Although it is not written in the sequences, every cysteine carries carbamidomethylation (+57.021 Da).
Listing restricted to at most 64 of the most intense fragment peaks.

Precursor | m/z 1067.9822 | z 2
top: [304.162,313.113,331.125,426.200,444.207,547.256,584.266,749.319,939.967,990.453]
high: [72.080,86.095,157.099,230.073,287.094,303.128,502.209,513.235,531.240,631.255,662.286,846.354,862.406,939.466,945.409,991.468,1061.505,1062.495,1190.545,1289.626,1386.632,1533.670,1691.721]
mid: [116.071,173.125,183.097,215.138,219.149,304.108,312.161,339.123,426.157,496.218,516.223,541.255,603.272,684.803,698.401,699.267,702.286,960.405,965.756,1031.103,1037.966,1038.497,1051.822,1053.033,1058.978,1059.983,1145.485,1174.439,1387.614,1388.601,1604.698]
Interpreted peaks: 72.080 Imm-V; 86.095 Imm-L/I; 215.138 int. TL; 230.073 b2; 303.128 a3; 304.162 y2; 313.113 b3-H2O; 331.125 b3; 426.200 b4-H2O; 444.207 b4; 513.235 b5-H2O; 531.240 b5; 547.256 y4; 584.266 b6-H2O; 662.286 y5; 749.319 y6; 846.354 b8; 862.406 y7; 945.409 b9; 990.453 y8; 1058.978 precursor-H2O++; 1061.505 y9; 1145.485 b11; 1190.545 y10; 1289.626 y11; 1386.632 b13; 1533.670 y13; 1604.698 y14; 1691.721 y15
Likeliest peptide: [+43.0058]-ADTLSADEVEAQLSDGWER, 0.90
Elemental formula: C88H135N25O37 | Theoretical neutral mass: 2133.9451 Da | Bond coverage: 14 of 18 | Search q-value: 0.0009 | Protein: Putative pterin-4-alpha-carbinolamine dehydratase (phhB, I3R6Z6) | Protein positions: 2-20 | Species: Haloferax mediterranei | Precursor neutral mass: 2133.950 Da

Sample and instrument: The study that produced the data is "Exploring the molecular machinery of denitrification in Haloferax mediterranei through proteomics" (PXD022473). Sample origin: Haloferax mediterranei ATCC 33500. Sample details: strain: R-4 (ATCC 33500); material: membrane fraction (detergent micelles); genotype: wild type; treatment: anaerobic with 50 mM nitrate (denitrifying); time: 6 days anaerobic incubation; medium: 20% salt water with 0.5% yeast extract; extract: Triton X-100 solubilised membrane proteins; method: reversed-phase peptide LC, positive ESI QTOF, Auto MS/MS. Digestion of the proteins employed trypsin. The peptide ions were fragmented by CID.